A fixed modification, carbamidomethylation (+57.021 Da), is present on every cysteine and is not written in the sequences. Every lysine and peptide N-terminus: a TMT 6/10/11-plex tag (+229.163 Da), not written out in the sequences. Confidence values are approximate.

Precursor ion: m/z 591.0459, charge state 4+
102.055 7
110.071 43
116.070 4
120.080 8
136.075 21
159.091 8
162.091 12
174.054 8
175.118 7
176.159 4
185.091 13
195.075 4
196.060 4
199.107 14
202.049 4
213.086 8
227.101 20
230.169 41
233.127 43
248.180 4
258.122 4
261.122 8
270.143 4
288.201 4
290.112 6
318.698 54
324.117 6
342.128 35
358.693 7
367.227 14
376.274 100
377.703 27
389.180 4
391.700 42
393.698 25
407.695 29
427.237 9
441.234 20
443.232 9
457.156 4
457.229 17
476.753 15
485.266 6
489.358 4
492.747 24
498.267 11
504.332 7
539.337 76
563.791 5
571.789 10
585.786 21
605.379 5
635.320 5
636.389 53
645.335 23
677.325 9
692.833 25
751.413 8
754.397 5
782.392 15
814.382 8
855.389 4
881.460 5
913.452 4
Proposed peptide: HMFHVAW(+31.99)VDPEDPYK
Match confidence: very likely, 85%
Other possibilities: another sequence or form (long shot, 15%)
PTMs: dioxidation on W7
Mass error: -5.1 ppm
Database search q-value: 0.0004
Source protein: Acetyl-CoA carboxylase 1 (Acaca, Q5SWU9)
Species: Mus musculus
Precursor neutral mass: 2360.154 Da
Residues whose order the peaks leave open: P10-E11
What each peak is: imm. E (102.055) | imm. H (110.071) | imm. F (120.080) | imm. Y (136.075) | imm. W (159.091) | int DP-CO (185.091) | int PE-CO (199.107) | int DP (213.086) | int PE (227.101) | intact tag (230.169) | int PY-CO (233.127) | int PY (261.122) | int AW(+31.99) (290.112) | y3^2 (318.698) | int DPE-H2O (324.117) | int DPE (342.128) | b1 (367.227) | y1 (376.274) | int VAW(+31.99) (389.180) | b4^2 (391.700) | b5^2 (441.234) | int DPED (457.156) | b6^2 (476.753) | b2 (498.267) | y2 (539.337) | b7^2 (585.786) | b8^2 (635.320) | y3 (636.389) | b3 (645.335) | b9^2 (692.833) | y4 (751.413) | a4 (754.397) | b4 (782.392) | b5 (881.460)

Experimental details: Organism of origin: Mus musculus. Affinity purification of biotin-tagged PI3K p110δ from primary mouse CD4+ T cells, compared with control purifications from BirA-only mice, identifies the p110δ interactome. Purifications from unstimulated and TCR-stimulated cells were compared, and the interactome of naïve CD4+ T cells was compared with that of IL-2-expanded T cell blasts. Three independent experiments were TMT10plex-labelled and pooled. Recorded for this sample: material: CD4+ T cell blasts; extract: streptavidin affinity purification; mixed: p110δ-AviTag vs control pull-down, unstimulated vs TCR-stimulated. Digestion enzyme: trypsin. Acquired on Q Exactive Plus with HCD.